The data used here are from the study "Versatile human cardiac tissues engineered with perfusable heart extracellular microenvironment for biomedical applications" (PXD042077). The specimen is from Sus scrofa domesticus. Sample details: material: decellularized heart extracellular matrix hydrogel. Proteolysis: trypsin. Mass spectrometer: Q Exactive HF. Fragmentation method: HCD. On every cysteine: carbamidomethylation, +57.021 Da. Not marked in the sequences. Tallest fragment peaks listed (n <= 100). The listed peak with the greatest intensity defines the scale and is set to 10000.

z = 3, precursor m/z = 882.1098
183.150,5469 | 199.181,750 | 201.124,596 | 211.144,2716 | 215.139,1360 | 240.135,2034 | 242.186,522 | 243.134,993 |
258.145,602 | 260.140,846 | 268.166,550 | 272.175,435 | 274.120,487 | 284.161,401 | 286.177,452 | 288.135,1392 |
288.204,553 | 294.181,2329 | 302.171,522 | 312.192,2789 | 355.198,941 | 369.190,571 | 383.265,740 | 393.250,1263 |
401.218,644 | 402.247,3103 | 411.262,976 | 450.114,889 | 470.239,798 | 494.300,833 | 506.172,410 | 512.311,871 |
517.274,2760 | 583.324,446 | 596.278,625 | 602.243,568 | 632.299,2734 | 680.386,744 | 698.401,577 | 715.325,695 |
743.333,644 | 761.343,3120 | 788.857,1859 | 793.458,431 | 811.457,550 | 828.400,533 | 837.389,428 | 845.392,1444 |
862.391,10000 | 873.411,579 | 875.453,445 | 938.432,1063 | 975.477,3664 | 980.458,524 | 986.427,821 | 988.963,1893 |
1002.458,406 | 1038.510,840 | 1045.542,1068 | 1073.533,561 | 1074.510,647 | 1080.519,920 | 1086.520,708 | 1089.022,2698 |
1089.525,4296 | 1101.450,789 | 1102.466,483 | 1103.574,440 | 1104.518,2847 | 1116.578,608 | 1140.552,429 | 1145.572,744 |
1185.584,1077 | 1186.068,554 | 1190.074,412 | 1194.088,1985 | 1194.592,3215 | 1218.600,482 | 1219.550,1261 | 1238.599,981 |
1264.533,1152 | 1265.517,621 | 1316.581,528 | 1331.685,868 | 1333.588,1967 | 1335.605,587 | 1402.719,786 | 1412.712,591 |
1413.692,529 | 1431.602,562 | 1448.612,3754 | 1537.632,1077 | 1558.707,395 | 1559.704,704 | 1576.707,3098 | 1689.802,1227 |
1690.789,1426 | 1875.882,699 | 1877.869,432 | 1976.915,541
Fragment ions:
288.20 → y2
402.25 → y3
517.27 → y4
632.30 → y5
761.34 → y6
862.39 → y7
975.48 → y8
1104.52 → y9
1219.55 → y10
1333.59 → y11
1448.61 → y12
1576.71 → y13
788.86 → y13(2+)
1689.80 → y14
845.39 → y14(2+)
1875.88 → y15
938.43 → y15(2+)
1976.92 → y16
988.96 → y16(2+)
1038.51 → y17(2+)
1089.02 → y18(2+)
1145.57 → y19(2+)
1194.09 → y20(2+)
258.15 → b3
355.20 → b4
743.33 → y6-18
1086.52 → y9-18
1431.60 → y12-17
1558.71 → y13-18
980.46 → y16-17(2+)
1080.52 → y18-17(2+)
1185.58 → y20-17(2+)
240.14 → b3-18
183.15 → int(LP-28)
201.12 → int(SL)
211.14 → int(LP)
215.14 → int(IT)
242.19 → int(LK)
243.13 → int(EI)
260.14 → int(TW-28)
284.16 → int(TVT-18)
288.14 → int(TW)
294.18 → int(PIT-18)
302.17 → int(TVT)
312.19 → int(PIT)
401.22 → int(TWL)
411.26 → int(SLPI)
512.31 → int(PITVT)
1089.53 → y18(2+) iso1
1194.59 → y20(2+) iso1
1559.70 → y13-18 iso1
Proposed peptide: GSLPITVTWLKDNDEITEDDNIR
Confidence: very high
Not ruled out: none found
Mods: none
Precursor error: +1.8 ppm
Observed mass: 2643.308 Da
Order not fixed by the main ion series: G1-L3, I22-R23